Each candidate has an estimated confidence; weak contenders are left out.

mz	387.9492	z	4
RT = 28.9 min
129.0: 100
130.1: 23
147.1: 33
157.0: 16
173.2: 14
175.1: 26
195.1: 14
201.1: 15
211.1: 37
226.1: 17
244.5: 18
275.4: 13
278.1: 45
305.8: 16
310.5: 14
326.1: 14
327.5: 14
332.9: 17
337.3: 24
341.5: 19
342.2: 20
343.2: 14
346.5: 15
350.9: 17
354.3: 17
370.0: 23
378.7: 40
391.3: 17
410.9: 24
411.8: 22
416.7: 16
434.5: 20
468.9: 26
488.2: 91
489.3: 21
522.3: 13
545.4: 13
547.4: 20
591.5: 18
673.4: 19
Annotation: 129.0 [y1-H2O]; 147.1 [y1]; 278.1 [y2]; 337.3 [y6^2]; 391.3 [y3]; 410.9 [y7^2]; 488.2 [y4]; 489.3 [y4 M+1]; 522.3 [b9-H2O^2]; 673.4 [y6]
Proposed peptide: NDEKELM(+15.99)GKPLMK (high)
Elemental formula: C65H113N17O22S2 | Calculated monoisotopic mass: 1547.7688 Da | Precursor mass error: -0.7 ppm | Matched intensity: 40% | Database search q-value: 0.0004 | From protein: Elongation factor 2 (LOS1, Q9ASR1) | Residues: 307-319

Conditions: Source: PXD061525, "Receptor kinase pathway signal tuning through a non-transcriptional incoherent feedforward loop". The sample was taken from Arabidopsis thaliana. The digestion used trypsin. Acquisition was done on Orbitrap Fusion. Fragment masses are of low resolution, good to about 0.5 m/z.